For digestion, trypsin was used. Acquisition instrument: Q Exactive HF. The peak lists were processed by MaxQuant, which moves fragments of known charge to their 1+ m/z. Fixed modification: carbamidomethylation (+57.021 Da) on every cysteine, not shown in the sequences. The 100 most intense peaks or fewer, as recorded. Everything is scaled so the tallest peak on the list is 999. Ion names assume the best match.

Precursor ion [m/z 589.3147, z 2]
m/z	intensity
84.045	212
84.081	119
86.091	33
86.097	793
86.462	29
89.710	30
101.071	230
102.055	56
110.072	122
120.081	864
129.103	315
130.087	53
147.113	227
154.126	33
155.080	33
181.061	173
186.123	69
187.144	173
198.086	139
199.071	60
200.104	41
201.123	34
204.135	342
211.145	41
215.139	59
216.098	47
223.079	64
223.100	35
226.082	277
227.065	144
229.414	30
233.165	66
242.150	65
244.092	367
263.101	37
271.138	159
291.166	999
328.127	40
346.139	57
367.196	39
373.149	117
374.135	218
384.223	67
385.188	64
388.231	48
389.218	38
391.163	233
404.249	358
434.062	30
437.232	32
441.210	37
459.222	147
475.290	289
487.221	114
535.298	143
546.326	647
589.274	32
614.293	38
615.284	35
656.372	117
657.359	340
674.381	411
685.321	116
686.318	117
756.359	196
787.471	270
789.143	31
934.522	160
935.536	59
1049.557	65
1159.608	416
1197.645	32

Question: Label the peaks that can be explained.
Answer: y1 +K at 147.113 | y2 +G at 204.135 | y3 +S at 291.166 | y4 +I at 404.249 | y5 +A at 475.290 | y6 +A at 546.326 | y7 +Q at 674.381 | y8 +L at 787.471 | y9 +F at 934.522 | y10 +D at 1049.557 | b2 +QD at 244.092 | b3 +F at 391.163 | y1-H2O at 129.103 | y1-NH3 at 130.087 | y2-H2O at 186.123 | y7-H2O at 656.372 | y7-NH3 at 657.359 | b2-H2O at 226.082 | b2-NH3 at 227.065 | b3-H2O at 373.149 | b3-NH3 at 374.135 | b4-NH3 at 487.221 | b5-H2O at 614.293 | b5-NH3 at 615.284 | b6-H2O at 685.321 | b6-NH3 at 686.318 | b7-H2O at 756.359 | a1 at 101.071 | a2 at 216.098 | int(QA) at 200.104 | int(IS) at 201.123 | int(LQ) at 242.150 | int(DF) at 263.101 | int(QAA) at 271.138 | int(LQAA) at 384.223 | int(FLQ) at 389.218 | immonium Q-NH3 at 84.045 | immonium K-NH3 at 84.081 | immonium L/I at 86.097 | immonium F at 120.081

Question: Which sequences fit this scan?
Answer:
* QDFLQAAISGK (almost certain)

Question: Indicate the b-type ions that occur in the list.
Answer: b2 and b3.

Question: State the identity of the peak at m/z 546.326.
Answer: mz=546.326; ion=y6; description=the last 6 residues (AAISGK), charge 1+

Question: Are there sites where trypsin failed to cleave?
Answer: It has none.